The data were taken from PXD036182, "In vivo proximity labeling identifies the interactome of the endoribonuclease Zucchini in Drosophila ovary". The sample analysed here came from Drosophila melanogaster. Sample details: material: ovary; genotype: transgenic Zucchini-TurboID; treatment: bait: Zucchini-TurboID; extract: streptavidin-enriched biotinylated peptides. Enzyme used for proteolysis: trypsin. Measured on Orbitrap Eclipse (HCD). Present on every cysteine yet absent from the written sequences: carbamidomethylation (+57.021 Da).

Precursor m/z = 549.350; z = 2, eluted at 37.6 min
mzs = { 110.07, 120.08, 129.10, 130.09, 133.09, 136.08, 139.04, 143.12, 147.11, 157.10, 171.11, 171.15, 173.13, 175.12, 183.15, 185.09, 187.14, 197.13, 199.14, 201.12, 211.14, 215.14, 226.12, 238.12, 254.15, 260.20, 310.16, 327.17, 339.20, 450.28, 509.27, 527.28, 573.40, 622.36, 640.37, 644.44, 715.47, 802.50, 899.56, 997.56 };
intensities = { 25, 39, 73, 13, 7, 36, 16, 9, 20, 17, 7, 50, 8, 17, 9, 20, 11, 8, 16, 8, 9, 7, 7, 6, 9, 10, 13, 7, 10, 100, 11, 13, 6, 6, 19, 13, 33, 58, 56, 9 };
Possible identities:
- VVPSAASLIIK [0.99]
Modifications: none
Calculated monoisotopic mass: 1096.6856 Da
Explained intensity: 65%
Bonds covered: 7 of 10
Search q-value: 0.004
Source protein: Large ribosomal subunit protein uL11 (RpL12, Q4V5X9)
Residues: 215-225
Species: Drosophila melanogaster
Order taken from the database: S7-I9
Peak annotations: 129.10 (y1-H2O+), 130.09 (y1-NH3+), 147.11 (y1+), 157.10 (internal PS-CO), 171.15 (a2+), 173.13 (internal SL-CO), 185.09 (internal PS), 197.13 (internal VP), 199.14 (b2+), 201.12 (internal SL), 260.20 (y2+), 327.17 (internal PSAA), 450.28 (y9++), 527.28 (internal PSAASL), 573.40 (y5+), 644.44 (y6+), 715.47 (y7+), 802.50 (y8+), 899.56 (y9+)